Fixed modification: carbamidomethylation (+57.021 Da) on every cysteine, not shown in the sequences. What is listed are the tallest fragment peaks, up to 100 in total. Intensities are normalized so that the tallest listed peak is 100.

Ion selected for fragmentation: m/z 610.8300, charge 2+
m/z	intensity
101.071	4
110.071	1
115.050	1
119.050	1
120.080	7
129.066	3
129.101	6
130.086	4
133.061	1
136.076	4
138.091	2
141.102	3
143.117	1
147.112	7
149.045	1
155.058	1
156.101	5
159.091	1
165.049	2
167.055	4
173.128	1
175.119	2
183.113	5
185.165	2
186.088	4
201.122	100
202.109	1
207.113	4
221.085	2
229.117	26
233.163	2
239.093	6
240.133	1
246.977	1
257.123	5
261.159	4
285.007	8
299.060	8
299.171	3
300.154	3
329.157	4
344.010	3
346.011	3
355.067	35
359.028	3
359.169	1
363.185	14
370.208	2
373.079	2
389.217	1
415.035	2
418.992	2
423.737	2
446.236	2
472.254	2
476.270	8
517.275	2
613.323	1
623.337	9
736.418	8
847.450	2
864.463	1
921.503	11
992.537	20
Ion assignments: 101.071 imm. Q, 120.080 imm. F, 129.066 internal AG, 129.101 y1-H2O, 130.086 y1-NH3, 147.112 y1, 186.088 internal GQ, 201.122 a2, 229.117 b2, 233.163 internal LF-CO, 257.123 internal AGQ, 261.159 internal LF, 299.171 internal GQL, 300.154 b3, 363.185 y3, 370.208 internal IAGQ, 389.217 internal QLF, 423.737 y7-H2O²⁺, 446.236 internal GQLF, 476.270 y4, 623.337 y5, 736.418 y6, 847.450 y7-NH3, 921.503 y8, 992.537 y9
ID: DIAGQLFISEK (almost certain, 99%)
PTMs: none
Formula: C55H89N13O18
Monoisotopic mass: 1219.6449 Da
Order taken from the database: D1-I2, G4-Q5, S9-E10

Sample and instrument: enzyme=trypsin. Recorded on Q Exactive. These are deconvoluted peaks, so an ion of higher charge, the precursor included, can appear at its 1+ m/z.